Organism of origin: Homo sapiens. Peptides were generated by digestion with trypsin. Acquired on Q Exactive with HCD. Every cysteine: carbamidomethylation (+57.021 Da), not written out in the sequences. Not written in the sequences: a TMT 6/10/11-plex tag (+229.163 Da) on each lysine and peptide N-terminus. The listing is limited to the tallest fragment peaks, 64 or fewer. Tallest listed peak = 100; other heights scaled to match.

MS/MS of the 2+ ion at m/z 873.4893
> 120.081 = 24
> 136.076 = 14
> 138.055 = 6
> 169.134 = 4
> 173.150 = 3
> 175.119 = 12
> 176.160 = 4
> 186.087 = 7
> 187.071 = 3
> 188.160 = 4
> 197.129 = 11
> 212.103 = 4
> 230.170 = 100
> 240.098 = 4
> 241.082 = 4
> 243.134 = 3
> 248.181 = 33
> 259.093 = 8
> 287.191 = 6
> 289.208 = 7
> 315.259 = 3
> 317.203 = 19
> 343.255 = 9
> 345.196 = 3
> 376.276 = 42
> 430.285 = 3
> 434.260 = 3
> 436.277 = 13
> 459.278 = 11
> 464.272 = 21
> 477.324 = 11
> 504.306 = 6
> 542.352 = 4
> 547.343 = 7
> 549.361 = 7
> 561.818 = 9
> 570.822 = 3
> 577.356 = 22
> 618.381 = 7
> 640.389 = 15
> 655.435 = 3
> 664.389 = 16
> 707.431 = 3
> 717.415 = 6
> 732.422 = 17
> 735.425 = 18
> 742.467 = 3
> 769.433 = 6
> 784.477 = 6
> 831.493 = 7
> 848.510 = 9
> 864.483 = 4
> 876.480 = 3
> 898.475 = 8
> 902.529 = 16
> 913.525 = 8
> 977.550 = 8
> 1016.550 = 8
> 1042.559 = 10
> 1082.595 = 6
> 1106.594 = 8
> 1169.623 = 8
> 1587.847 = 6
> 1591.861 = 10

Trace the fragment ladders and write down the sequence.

The precursor has m/z 873.4893 and charge 2+, which gives a neutral mass of 1744.964 Da.

y ions in order from the C-terminus, measured from water plus a proton (19.018):
y1 376.276: +357.258 = K(+229.16)
y2 477.324: +101.048 = T
y3 640.389: +163.065 = Y
y4 769.433: +129.044 = E
y5 898.475: +129.042 = E
y7 1082.595: +184.120 = a gap (could be A + L/I, in either order)
y8 1169.623: +87.028 = S
Beyond the last y ion, up to the whole peptide (MH+): 576.35 = a gap (residues unknown)

b ions read from the N-terminal end; the starting point is a proton (1.007):
b1 317.203: +316.196 = S with the terminal +229.16
b2 464.272: +147.069 = F
b3 577.356: +113.084 = L/I
b4 664.389: +87.033 = S
b5 735.425: +71.036 = A
b6 848.510: +113.085 = L/I
b7 977.550: +129.040 = E
b8 1106.594: +129.044 = E
Whole peptide (MH+, less water) minus the last b ion: 621.37 = a gap (residues unknown)

The spectrum matches SFLSALEEYTK, whose calculated mass is 1744.965 Da. The ladders do not distinguish L from I.

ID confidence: firm
Fragment annotation: imm F 120.081, imm Y 136.076, cleaved tag 230.170, EE-18 internal 241.082, LE internal 243.134, EE internal 259.093, a1 289.208, b1 317.203, y1 376.276, a2 436.277, b2 464.272, y2 477.324, a3 549.361, b3 577.356, y3 640.389, b4 664.389, a5 707.431, b5-18 717.415, b5 735.425, y4 769.433, b6 848.510, parent-18^2 864.483, y5 898.475, b7 977.550, y7 1082.595, b8 1106.594, y8 1169.623